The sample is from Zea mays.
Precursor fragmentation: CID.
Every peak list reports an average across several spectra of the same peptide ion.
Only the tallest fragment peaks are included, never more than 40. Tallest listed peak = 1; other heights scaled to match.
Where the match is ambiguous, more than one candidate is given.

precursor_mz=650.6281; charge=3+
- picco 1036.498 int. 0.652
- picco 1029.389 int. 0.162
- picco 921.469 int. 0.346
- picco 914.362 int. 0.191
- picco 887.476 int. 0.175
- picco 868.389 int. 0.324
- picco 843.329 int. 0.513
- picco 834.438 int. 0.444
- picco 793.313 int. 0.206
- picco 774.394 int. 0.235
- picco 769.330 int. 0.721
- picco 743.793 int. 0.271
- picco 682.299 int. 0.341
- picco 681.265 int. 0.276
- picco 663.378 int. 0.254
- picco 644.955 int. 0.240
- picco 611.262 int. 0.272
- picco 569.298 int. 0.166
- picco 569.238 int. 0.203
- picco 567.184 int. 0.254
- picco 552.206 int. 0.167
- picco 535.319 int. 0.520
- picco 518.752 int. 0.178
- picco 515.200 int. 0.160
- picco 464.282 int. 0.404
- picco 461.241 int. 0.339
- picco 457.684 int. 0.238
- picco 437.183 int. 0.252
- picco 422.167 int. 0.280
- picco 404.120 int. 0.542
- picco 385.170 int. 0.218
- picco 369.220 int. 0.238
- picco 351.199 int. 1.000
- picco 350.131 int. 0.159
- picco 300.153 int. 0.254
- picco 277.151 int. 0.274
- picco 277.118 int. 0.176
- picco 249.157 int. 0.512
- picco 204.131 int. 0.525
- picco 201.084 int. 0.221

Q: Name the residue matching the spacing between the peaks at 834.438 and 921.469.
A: Peak-to-peak difference 87.031; matches serine (S), residue mass 87.032.

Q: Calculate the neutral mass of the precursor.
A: With 1.00728 as the proton mass, (m/z − 1.00728) × 3 = 1948.862 Da.

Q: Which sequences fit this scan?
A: YIC(+57.02)DQYADSGNQALFGK
P(correct): 99%

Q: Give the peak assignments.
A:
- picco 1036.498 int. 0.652 y10
- picco 1029.389 int. 0.162 b8
- picco 921.469 int. 0.346 y9
- picco 914.362 int. 0.191 b7
- picco 887.476 int. 0.175 ?
- picco 868.389 int. 0.324 ?
- picco 843.329 int. 0.513 b6
- picco 834.438 int. 0.444 y8
- picco 793.313 int. 0.206 ?
- picco 774.394 int. 0.235 ?
- picco 769.330 int. 0.721 ?
- picco 743.793 int. 0.271 ?
- picco 682.299 int. 0.341 ?
- picco 681.265 int. 0.276 ?
- picco 663.378 int. 0.254 y6
- picco 644.955 int. 0.240 ?
- picco 611.262 int. 0.272 ?
- picco 569.298 int. 0.166 ?
- picco 569.238 int. 0.203 ?
- picco 567.184 int. 0.254 internal-C(+57.02)DQY
- picco 552.206 int. 0.167 b4
- picco 535.319 int. 0.520 y5
- picco 518.752 int. 0.178 y10^2
- picco 515.200 int. 0.160 ?
- picco 464.282 int. 0.404 y4
- picco 461.241 int. 0.339 y9^2
- picco 457.684 int. 0.238 ?
- picco 437.183 int. 0.252 b3
- picco 422.167 int. 0.280 ?
- picco 404.120 int. 0.542 internal-C(+57.02)DQ
- picco 385.170 int. 0.218 ?
- picco 369.220 int. 0.238 ?
- picco 351.199 int. 1.000 y3
- picco 350.131 int. 0.159 internal-YAD
- picco 300.153 int. 0.254 ?
- picco 277.151 int. 0.274 b2
- picco 277.118 int. 0.176 ?
- picco 249.157 int. 0.512 a2
- picco 204.131 int. 0.525 y2
- picco 201.084 int. 0.221 ?

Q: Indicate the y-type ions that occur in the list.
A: y2, y3, y4, y5, y6, y8, y9 and y10.

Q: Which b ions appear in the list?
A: b2, b3, b4, b6, b7 and b8.